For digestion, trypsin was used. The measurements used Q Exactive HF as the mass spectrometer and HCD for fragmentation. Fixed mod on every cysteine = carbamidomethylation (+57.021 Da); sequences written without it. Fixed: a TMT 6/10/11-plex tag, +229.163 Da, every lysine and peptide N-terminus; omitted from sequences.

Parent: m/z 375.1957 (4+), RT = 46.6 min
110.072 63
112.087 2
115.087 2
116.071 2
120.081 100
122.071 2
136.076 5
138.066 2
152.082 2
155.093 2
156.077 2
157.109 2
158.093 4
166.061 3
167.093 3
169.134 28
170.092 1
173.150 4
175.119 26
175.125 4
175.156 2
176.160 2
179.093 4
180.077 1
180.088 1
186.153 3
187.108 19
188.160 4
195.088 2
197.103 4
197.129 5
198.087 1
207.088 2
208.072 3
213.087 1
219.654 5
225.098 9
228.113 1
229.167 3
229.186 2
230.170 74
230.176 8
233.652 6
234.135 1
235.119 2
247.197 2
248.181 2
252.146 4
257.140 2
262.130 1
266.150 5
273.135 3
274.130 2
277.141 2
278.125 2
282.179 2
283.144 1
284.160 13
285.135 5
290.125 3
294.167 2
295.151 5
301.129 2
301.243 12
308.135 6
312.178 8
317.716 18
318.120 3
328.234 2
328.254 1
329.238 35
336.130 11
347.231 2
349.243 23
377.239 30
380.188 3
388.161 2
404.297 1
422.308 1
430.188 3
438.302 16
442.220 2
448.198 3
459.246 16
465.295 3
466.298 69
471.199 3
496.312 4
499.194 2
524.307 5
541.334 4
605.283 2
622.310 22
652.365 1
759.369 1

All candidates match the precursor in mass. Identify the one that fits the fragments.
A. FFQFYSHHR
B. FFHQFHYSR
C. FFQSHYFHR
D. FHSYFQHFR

Option C: FFQSHYFHR. Matched b and y ions stand at 5 for A, 3 for B, 9 for C and 3 for D.

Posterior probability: 99%
Peak annotations: imm(H) 110.072 | imm(R-NH3) 112.087 | imm(F) 120.081 | imm(Y) 136.076 | y1-H2O 157.109 | y1-NH3 158.093 | y1 175.119 | int. SH-CO 197.103 | int. SH-H2O 207.088 | int. SH 225.098 | cleaved tag 230.170 | int. FH-CO 257.140 | int. HY-CO 273.135 | int. FH 285.135 | y2-H2O 294.167 | y2-NH3 295.151 | int. HY 301.129 | y2 312.178 | a1 349.243 | b1 377.239 | y5 2+ 380.188 | int. SHY 388.161 | y3-NH3 442.220 | int. HYF 448.198 | y3 459.246 | a2 496.312 | b2 524.307 | y4-NH3 605.283 | y4 622.310 | b3 652.365 | y5 759.369